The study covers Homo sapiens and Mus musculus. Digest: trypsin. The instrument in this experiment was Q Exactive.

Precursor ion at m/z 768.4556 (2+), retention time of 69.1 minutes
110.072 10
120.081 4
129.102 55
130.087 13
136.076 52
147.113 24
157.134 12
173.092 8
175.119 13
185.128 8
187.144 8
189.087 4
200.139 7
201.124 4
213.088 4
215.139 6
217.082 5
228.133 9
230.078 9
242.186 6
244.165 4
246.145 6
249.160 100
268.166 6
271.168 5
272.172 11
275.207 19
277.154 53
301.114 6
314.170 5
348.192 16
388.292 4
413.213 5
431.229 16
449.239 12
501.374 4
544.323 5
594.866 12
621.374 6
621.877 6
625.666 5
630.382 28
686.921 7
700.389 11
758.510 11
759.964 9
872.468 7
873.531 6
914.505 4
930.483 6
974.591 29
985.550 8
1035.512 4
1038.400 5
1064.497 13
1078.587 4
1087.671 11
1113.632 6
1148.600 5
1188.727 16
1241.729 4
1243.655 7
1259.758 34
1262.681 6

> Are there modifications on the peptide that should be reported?
Negative.

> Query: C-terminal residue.
Lysine (K).

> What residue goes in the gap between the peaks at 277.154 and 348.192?
Gap of 71.038 observed, consistent with residue mass 71.037 for alanine (A).

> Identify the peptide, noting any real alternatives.
1. YIATITDKELLKK - 99%

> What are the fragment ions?
129.102 (y1-H2O); 130.087 (y1-NH3); 136.076 (immonium Y); 147.113 (y1); 157.134 (int. IA-CO); 173.092 (int. AT); 185.128 (int. IA); 187.144 (int. TI-CO); 189.087 (int. TD-CO); 215.139 (int. TI); 217.082 (int. TD); 242.186 (int. LK); 249.160 (a2); 275.207 (y2); 277.154 (b2); 348.192 (b3); 388.292 (y3); 431.229 (b4-H2O); 449.239 (b4); 501.374 (y4); 594.866 (y10++); 621.374 (y11-H2O++); 621.877 (y11-H2O++ iso1); 630.382 (y11++); 686.921 (y12++); 758.510 (y6); 873.531 (y7); 974.591 (y8); 1087.671 (y9); 1188.727 (y10); 1259.758 (y11)

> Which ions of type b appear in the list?
b2, b3 and b4.

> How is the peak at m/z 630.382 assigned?
mz=630.382; ion=y11++; description=the last 11 residues (ATITDKELLKK), charge 2+

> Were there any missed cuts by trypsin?
Yes, 2: after K8 and K12.